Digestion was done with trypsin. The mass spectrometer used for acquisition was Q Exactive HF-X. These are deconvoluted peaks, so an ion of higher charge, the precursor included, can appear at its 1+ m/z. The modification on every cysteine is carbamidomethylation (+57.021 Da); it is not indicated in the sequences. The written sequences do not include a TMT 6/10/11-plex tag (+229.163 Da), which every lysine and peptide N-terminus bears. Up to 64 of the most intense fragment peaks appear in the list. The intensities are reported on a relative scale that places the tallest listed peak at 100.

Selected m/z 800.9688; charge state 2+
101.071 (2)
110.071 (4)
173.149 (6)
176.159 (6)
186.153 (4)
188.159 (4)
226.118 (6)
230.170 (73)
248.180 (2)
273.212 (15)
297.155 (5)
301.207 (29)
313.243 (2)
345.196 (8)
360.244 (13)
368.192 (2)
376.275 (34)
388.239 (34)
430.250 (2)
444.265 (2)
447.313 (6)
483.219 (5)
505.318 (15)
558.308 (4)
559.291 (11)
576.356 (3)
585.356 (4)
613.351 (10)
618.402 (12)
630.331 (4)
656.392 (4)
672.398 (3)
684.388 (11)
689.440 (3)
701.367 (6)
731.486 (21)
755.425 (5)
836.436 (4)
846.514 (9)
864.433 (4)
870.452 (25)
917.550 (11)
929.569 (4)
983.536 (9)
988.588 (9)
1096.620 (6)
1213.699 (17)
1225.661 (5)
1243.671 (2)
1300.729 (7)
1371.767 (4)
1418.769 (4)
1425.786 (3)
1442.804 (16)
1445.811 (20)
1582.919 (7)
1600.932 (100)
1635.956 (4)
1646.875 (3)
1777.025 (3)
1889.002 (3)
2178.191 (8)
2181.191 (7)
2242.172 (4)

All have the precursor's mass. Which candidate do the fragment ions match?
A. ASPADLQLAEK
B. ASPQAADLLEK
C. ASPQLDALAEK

It is B, ASPQAADLLEK. Per candidate, the matched b and y ions number 10 for A, 18 for B and 12 for C.

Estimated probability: 0.99
Fragment matches: Imm-Q (101.071) | internal PQ (226.118) | cleaved tag (230.170) | a1 (273.212) | internal PQA (297.155) | b1 (301.207) | a2 (360.244) | internal PQAA (368.192) | y1 (376.275) | b2 (388.239) | internal PQAAD (483.219) | y2 (505.318) | a4 (585.356) | b4 (613.351) | y3 (618.402) | a5 (656.392) | b5 (684.388) | y4 (731.486) | b6 (755.425) | y5 (846.514) | b7 (870.452) | y6 (917.550) | b8 (983.536) | y7 (988.588) | b9 (1096.620) | y9 (1213.699) | b10 (1225.661) | y10 (1300.729) | prec (1600.932)